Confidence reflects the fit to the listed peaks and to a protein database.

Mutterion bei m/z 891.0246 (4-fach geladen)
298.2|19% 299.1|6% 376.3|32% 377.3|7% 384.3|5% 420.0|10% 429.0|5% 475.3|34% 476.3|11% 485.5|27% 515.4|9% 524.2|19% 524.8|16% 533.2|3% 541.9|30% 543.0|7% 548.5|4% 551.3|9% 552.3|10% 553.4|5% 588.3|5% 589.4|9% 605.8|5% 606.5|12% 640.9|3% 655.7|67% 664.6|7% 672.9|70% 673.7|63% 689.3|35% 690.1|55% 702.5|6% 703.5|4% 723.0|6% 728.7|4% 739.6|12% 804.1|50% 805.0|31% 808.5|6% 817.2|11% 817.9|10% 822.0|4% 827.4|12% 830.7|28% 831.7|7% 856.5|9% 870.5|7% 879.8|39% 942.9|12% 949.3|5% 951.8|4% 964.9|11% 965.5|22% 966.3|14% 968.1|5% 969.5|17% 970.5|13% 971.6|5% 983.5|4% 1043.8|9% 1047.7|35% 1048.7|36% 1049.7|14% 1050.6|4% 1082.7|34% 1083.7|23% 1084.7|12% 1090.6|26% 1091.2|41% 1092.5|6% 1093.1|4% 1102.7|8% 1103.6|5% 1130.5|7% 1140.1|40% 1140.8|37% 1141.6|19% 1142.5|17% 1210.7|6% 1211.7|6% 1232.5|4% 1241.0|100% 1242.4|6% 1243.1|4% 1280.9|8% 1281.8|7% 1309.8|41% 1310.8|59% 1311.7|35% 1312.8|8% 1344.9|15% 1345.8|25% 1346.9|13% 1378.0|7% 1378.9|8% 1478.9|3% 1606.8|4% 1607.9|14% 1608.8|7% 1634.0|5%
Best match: [TMT6plex]-GLGLNTALLPTPVGVPTAPGQPPSLLQNIGLGLR
Probability correct: 90%
Molecular formula: C159[13C]4H275N42[15N]O45; Calculated mass: 3560.0657 Da; Intensity explained: 14%; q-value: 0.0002; Taxon: Paratrimastix pyriformis; Neutral mass: 3560.069 Da; Stretches of unproven order: G1-A7, P10-V15, P16-A18, P19-L25, Q27-I29, G30-R34
Peak assignments: 515.4 y5, 870.5 y8, 983.5 y9, 830.7 y16²⁺, 964.9 y19²⁺, 856.5 b7, 969.5 b8, 485.5 b8²⁺, 1082.7 b9, 541.9 b9²⁺, 817.2 b15²⁺, 552.3 b4-H2O, 553.4 b4-H2O 13C, 970.5 b8 13C, 1083.7 b9 13C

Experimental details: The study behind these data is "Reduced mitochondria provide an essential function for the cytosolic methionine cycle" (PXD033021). The origin of the sample is Paratrimastix pyriformis. Sample details: material: cells; tmt channels: differential centrifugation subcellular fractions (LOPIT). The sample was digested using trypsin. Instrument: Orbitrap Fusion (fragmentation by CID). Expect fragment mass errors of up to 0.5 m/z.